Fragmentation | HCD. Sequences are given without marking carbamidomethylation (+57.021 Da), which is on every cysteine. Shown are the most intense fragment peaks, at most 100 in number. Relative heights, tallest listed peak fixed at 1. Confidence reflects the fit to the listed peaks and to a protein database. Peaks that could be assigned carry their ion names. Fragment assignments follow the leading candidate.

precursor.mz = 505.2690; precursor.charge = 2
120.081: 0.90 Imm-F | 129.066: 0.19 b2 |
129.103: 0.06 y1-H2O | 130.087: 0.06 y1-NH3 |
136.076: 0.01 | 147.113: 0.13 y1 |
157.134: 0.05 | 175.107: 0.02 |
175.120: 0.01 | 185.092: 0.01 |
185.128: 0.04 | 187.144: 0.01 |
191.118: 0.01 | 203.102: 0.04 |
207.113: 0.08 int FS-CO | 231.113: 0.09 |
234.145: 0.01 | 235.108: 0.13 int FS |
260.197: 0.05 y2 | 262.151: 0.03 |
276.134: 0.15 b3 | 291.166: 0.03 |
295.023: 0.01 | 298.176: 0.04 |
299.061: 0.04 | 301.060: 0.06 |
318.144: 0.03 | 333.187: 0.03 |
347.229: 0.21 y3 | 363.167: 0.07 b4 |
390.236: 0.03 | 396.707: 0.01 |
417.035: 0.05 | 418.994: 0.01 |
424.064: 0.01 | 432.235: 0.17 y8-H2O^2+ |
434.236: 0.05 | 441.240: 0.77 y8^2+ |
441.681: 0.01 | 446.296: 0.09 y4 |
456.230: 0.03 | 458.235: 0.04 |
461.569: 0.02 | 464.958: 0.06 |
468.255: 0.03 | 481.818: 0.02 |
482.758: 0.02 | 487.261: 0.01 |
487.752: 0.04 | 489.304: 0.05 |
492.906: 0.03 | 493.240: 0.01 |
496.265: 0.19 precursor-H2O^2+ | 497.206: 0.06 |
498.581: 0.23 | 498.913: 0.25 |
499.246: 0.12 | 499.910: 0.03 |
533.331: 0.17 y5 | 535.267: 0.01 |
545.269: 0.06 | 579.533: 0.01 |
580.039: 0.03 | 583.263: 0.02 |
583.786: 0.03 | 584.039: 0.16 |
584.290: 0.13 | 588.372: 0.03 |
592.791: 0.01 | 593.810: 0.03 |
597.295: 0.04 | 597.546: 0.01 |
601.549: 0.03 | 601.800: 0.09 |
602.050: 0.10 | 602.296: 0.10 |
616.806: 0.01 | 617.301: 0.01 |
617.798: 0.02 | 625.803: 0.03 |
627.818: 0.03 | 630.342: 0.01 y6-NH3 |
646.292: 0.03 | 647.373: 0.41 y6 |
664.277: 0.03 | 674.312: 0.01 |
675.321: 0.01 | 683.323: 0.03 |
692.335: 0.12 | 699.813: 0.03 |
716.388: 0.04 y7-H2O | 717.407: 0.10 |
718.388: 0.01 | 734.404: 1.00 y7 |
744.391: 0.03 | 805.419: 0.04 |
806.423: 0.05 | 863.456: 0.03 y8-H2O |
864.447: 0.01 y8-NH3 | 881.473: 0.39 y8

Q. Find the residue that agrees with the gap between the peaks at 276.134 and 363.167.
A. Peak-to-peak difference 87.033; matches serine (S), residue mass 87.032.

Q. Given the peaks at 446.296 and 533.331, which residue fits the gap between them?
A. The residue mass of serine (S) is 87.032, which matches the gap of 87.035.

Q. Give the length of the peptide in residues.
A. 10 residues in total.

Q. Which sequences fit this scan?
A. GAFSNSVSLK, almost certain

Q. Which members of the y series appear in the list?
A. y1, y2, y3, y4, y5, y6, y7 and y8.